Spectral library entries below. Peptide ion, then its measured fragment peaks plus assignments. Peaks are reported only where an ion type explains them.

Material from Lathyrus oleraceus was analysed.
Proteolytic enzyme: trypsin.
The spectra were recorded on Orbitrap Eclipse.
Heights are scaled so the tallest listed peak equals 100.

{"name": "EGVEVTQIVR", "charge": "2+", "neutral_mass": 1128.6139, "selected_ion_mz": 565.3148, "peaks": {"84.044": [4, "immonium E-H2O"], "86.096": [3, "immonium L/I"], "102.055": [7, "a1"], "129.102": [5, "internal GV-CO"], "157.097": [1, "internal GV"], "159.076": [2, "a2"], "169.061": [14, "b2-H2O"], "175.119": [11, "y1"], "183.113": [3, "internal VT-H2O"], "187.072": [15, "b2"], "201.124": [7, "internal VT"], "229.119": [13, "internal VE"], "230.114": [3, "internal TQ"], "257.161": [1, "y2-NH3"], "268.130": [9, "b3-H2O"], "274.188": [11, "y2"], "286.140": [8, "b3"], "308.693": [2, "y5++"], "328.186": [1, "internal VEV"], "343.198": [2, "internal TQI"], "370.245": [1, "y3-NH3"], "387.187": [1, "a4"], "387.272": [11, "y3"], "397.172": [19, "b4-H2O"], "415.183": [6, "b4"], "496.241": [3, "b5-H2O"], "498.305": [3, "y4-NH3"], "515.331": [19, "y4"], "597.289": [3, "b6-H2O"], "599.352": [3, "y5-NH3"], "616.378": [100, "y5"], "697.439": [1, "y6-H2O"], "715.446": [60, "y6"], "826.477": [13, "y7-H2O"], "844.488": [73, "y7"], "943.555": [5, "y8"], "1000.577": [4, "y9"]}}
Estimated confidence: 99%